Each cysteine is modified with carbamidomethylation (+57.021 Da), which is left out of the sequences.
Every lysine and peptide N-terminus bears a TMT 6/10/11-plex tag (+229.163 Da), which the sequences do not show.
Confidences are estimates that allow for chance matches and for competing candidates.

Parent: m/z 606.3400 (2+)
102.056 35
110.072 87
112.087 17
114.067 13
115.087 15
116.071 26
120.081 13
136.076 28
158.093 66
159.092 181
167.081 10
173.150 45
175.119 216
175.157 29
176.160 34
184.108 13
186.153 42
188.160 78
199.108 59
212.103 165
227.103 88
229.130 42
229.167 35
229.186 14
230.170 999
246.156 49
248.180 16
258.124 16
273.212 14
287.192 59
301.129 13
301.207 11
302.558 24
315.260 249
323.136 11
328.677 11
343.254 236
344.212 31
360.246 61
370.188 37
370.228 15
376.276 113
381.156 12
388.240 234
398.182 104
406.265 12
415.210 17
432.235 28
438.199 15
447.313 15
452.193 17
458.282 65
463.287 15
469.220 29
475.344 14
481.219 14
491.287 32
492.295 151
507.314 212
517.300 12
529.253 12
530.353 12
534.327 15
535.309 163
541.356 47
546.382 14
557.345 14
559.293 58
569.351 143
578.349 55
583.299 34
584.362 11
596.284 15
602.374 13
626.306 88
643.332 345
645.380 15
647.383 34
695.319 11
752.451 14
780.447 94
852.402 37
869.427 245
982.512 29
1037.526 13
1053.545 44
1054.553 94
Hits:
  LPEPNWAR: 0.95
Molecular formula: C53[13C]4H87N14[15N]O14; Theoretical neutral mass: 1210.6661 Da; Precursor mass error: -0.6 ppm; From protein: Geranylgeranyl transferase type-2 subunit alpha (Rabggta, Q9JHK4); Protein positions: 120-127; Measured neutral mass: 1210.665 Da
Ion assignments: immonium E (102.06); immonium R-NH3 (112.09); y_1-NH3 (158.09); immonium W (159.09); y_1 (175.12); y_2-NH3 (229.13); whole tag (230.17); y_2 (246.16); a_1 (315.26); b_1 (343.25); int PNW (398.18); y_3-NH3 (415.21); y_3 (432.24); int PEPN (438.20); int PNWA (469.22); y_4-NH3 (529.25); a_3 (541.36); b_3 (569.35); y_5-NH3 (626.31); y_5 (643.33); int PEPNWA (695.32); a_5 (752.45); b_5 (780.45); y_7-NH3 (852.40); y_7 (869.43)

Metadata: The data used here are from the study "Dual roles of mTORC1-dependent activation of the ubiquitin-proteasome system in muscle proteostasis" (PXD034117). This one is from Mus musculus. Experimental condition: material: skeletal muscle. Protein cleavage by trypsin. Spectrometer: Q Exactive HF.